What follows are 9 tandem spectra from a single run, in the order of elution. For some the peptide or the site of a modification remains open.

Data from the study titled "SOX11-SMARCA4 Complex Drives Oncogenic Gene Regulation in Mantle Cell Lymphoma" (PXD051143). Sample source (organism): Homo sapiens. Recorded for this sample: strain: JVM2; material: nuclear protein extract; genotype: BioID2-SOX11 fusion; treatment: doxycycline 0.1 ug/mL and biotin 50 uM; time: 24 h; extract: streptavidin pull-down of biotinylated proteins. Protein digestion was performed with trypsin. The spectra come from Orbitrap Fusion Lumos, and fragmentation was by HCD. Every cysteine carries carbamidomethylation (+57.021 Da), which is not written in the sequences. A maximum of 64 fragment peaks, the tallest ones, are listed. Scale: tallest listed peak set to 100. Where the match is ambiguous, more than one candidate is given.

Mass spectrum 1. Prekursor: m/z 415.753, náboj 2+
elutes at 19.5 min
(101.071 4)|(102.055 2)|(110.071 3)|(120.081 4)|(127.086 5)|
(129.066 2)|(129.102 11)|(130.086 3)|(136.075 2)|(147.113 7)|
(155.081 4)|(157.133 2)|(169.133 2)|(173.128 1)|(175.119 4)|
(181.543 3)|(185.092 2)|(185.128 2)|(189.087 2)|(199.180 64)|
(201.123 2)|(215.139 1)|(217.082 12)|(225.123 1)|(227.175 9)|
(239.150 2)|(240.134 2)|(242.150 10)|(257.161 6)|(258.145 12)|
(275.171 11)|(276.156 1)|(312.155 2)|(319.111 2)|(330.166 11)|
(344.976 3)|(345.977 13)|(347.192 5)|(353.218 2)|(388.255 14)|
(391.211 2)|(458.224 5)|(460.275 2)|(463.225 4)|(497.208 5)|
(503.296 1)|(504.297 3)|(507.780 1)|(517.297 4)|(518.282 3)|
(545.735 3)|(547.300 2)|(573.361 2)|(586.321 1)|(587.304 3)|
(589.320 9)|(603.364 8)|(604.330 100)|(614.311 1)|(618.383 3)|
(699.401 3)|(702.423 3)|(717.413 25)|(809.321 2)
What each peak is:
147.113  y1
275.171  y2
388.255  y3
517.297  y4
604.330  y5
717.413  y6
227.175  b2
129.102  y1-H2O
130.086  y1-NH3
257.161  y2-H2O
258.145  y2-NH3
586.321  y5-H2O
587.304  y5-NH3
699.401  y6-H2O
199.180  a2
173.128  IS-CO internal
189.087  SE-CO internal
201.123  IS internal
217.082  SE internal
242.150  LQ internal
312.155  ISE-H2O internal
330.166  ISE internal
458.224  SELQ internal
101.071  immonium Q
102.055  immonium E
Best hit: LISELQK
How sure: 0.90
Calculated monoisotopic mass: 829.4909 Da | Cleavages seen: 6 of 6 | Stretches of unproven order: none

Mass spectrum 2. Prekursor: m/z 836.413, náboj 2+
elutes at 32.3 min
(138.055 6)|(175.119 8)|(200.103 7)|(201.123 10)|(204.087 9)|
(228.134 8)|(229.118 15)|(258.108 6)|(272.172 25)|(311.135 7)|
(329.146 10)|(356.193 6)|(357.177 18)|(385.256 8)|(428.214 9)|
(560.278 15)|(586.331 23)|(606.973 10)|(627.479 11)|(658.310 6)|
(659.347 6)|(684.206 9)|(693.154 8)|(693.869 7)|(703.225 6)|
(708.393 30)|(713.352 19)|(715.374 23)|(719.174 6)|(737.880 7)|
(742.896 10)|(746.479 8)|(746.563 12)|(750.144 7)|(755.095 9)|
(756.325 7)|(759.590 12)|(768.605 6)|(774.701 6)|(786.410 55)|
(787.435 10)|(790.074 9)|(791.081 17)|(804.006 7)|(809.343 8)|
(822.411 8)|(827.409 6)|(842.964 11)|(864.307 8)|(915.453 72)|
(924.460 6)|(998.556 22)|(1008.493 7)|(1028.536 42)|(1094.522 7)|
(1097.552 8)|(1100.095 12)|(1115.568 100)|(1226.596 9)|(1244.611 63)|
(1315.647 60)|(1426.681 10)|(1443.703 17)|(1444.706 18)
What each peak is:
175.119  y1
272.172  y2
385.256  y3
586.331  y5
715.374  y6
786.410  y7
915.453  y8
1028.536  y9
1115.568  y10
1244.611  y11
1315.647  y12
1443.703  y13
229.118  b2
357.177  b3
428.214  b4
1097.552  y10-H2O
1226.596  y11-H2O
1426.681  y13-NH3
713.352  y13-H2O²⁺
201.123  a2
827.409  parent-H2O²⁺
200.103  QA internal
228.134  NL internal
258.108  Q[+0.9840]Q internal
329.146  Q[+0.9840]QA internal
1444.706  y13 M+1
Best hit: VQ[+0.9840]QAESLEAESNLPR
How sure: 0.95
Calculated monoisotopic mass: 1670.8111 Da | Cleavages seen: 12 of 14 | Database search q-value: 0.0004 | Stretches of unproven order: V1-Q2, S11-N12

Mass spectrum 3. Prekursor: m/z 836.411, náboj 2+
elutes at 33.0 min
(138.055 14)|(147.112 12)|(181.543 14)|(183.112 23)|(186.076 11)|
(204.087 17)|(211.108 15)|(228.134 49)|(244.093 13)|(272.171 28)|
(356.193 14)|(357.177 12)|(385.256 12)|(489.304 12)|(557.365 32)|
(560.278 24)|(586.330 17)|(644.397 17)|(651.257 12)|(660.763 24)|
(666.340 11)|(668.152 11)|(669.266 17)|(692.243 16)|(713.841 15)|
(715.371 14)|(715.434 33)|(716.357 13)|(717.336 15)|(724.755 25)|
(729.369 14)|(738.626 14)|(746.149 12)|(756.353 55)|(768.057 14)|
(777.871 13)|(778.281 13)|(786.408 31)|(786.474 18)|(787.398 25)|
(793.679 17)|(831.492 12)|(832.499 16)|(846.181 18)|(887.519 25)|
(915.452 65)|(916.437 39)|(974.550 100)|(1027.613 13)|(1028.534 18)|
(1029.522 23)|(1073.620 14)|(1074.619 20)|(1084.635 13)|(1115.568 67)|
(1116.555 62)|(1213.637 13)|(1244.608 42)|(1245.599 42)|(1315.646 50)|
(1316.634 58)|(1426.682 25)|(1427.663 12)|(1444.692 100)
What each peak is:
272.171  y2
385.256  y3
586.330  y5
715.371  y6
786.408  y7
915.452  y8
1028.534  y9
1115.568  y10
1244.608  y11
1315.646  y12
1444.692  y13
228.134  b2
357.177  b3
1426.682  y13-H2O
1427.663  y13-NH3
713.841  y13-H2O²⁺
777.871  y14-H2O²⁺
211.108  b2-NH3
Best hit: VQQ[+0.9840]AESLEAESNLPR
How sure: 0.55
Competing matches: VQQAESLEAESN[+0.9840]LPR (prob. 0.10); other (prob. 0.35)
Localization is not certain.

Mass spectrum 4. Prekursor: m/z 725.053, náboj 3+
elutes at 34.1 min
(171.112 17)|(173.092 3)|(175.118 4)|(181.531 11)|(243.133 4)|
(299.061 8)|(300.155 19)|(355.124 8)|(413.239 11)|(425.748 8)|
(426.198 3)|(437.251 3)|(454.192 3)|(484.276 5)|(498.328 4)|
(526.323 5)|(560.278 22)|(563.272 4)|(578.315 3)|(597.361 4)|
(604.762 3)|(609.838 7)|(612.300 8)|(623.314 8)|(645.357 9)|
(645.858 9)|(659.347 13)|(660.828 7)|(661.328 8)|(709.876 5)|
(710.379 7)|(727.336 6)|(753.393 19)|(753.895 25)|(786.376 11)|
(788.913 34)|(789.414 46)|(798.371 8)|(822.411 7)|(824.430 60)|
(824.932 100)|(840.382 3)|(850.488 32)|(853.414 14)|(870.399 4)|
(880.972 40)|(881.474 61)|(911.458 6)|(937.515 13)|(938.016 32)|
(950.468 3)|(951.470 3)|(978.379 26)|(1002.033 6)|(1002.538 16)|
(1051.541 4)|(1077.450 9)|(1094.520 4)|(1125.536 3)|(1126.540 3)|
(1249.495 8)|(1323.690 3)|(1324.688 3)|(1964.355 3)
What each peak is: no ion series assigned
Best hit: not identified

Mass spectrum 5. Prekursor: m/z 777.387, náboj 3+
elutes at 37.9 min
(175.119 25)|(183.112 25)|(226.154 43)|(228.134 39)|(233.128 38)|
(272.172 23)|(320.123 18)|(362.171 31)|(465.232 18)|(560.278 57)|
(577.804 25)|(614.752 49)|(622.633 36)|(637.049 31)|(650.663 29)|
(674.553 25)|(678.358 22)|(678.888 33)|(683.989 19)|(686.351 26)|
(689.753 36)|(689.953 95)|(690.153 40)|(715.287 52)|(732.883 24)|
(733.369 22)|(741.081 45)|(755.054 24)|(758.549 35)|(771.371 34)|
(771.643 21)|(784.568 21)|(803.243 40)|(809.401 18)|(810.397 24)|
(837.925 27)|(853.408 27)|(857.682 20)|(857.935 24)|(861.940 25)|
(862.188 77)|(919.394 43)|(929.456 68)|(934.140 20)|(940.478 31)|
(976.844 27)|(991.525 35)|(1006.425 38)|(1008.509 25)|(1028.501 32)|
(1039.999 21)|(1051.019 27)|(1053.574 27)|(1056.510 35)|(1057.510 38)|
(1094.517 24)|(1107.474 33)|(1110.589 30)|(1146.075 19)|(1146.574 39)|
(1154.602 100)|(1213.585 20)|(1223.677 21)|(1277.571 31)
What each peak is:
175.119  y1
272.172  y2
919.394  y8
1006.425  y9
1107.474  y10
1277.571  y12
809.401  y15²⁺
1051.019  y19²⁺
940.478  b8
1053.574  b9
1110.589  b10
1223.677  b11
1213.585  y12-CH4SO
Best hit: TQTQ[+0.9840]RPNLIGLTSGDM[+15.9949]DVNPR
How sure: 0.45
Competing matches: TQTQRPN[+0.9840]LIGLTSGDM[+15.9949]DVNPR (prob. 0.40); TQ[+0.9840]TQRPNLIGLTSGDM[+15.9949]DVNPR (prob. 0.10)
Localization is not certain.

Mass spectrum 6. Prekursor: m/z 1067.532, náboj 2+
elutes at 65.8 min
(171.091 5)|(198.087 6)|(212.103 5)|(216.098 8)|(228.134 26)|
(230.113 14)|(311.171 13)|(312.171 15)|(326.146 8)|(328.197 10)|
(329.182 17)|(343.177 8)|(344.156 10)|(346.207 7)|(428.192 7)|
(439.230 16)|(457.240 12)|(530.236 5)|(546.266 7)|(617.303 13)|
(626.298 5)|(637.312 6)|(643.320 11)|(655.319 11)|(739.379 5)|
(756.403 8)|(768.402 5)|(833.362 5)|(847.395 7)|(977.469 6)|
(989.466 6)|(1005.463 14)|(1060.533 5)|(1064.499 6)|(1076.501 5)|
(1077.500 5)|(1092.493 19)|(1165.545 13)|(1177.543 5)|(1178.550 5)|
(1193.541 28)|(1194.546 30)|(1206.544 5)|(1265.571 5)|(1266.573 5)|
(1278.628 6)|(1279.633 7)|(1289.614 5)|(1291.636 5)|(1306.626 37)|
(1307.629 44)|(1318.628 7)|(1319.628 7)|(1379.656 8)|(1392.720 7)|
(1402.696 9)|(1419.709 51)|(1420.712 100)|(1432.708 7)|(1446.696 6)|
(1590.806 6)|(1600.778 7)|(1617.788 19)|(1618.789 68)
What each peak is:
1064.499  y8
1178.550  y9
1306.626  y10
1419.709  y11
228.134  b2
329.182  b3
311.171  b3-H2O
1307.629  y10 M+1
1420.712  y11 M+1
Best hit: NITAQVSIQNNLFEEQER at M+1
How sure: 0.60
Competing matches: other (prob. 0.40)

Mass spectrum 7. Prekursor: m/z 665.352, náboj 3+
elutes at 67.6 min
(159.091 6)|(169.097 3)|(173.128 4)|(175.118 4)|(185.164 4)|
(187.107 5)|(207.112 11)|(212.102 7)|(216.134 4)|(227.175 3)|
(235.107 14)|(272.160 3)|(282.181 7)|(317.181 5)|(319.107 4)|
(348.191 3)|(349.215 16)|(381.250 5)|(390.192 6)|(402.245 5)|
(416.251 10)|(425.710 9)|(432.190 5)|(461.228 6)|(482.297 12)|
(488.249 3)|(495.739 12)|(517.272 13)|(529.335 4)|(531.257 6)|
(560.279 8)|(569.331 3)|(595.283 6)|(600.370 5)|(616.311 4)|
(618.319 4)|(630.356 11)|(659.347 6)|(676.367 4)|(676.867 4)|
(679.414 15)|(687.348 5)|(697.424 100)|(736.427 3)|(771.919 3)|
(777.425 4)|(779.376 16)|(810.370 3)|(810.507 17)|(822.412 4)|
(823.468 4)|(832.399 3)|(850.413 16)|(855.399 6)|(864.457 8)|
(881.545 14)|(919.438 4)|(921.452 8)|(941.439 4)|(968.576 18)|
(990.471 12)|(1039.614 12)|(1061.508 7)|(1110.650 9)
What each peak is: no ion series assigned
Best hit: unknown

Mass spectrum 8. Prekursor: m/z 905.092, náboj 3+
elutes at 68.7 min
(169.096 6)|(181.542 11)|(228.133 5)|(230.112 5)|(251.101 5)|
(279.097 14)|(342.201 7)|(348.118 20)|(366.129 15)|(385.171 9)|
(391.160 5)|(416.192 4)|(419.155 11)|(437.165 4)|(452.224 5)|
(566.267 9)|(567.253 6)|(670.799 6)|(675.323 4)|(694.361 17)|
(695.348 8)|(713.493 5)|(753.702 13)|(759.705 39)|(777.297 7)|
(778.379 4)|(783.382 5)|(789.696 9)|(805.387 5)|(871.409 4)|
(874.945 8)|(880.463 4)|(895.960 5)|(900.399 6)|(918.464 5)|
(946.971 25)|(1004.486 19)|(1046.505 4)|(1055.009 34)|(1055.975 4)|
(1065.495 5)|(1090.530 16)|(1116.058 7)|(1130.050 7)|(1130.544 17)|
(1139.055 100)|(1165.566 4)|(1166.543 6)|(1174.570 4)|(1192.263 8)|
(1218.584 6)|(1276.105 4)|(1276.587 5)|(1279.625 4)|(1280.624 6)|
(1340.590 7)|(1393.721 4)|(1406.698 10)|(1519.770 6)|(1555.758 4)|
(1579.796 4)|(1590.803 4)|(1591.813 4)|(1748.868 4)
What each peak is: no ion series assigned
Best hit: no confident match

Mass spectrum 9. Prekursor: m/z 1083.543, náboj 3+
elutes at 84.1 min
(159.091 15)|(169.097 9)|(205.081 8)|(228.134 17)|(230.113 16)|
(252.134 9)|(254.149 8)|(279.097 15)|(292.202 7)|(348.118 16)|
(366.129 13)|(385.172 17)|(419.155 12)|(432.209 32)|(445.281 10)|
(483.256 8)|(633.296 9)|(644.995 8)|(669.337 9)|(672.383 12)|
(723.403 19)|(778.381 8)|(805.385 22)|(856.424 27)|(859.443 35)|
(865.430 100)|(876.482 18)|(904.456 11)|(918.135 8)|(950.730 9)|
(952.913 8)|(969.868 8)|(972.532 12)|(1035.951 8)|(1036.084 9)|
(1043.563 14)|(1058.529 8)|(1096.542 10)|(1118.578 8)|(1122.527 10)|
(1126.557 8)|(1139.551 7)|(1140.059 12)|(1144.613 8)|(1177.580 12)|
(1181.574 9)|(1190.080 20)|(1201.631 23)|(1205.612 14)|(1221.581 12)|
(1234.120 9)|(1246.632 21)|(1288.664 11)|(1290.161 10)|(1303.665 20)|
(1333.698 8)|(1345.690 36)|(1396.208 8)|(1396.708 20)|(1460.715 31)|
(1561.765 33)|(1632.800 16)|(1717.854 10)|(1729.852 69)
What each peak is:
805.385  y7
904.456  y8
1118.578  y10
1205.612  y11
1333.698  y12
1096.542  y20²⁺
1140.059  y21²⁺
1303.665  y24²⁺
1396.708  y25²⁺
1460.715  y26²⁺
228.134  b2
1729.852  b16
1181.574  y22-H2O²⁺
159.091  immonium W
Best hit: INTQWLLTSGT[+27.9949]TEANAWKSTLVGHDTFTK
How sure: 0.15
Competing matches: INTQWLLTSGTT[+27.9949]EANAWKSTLVGHDTFTK (prob. 0.15); other (prob. 0.70)
Localization is not certain.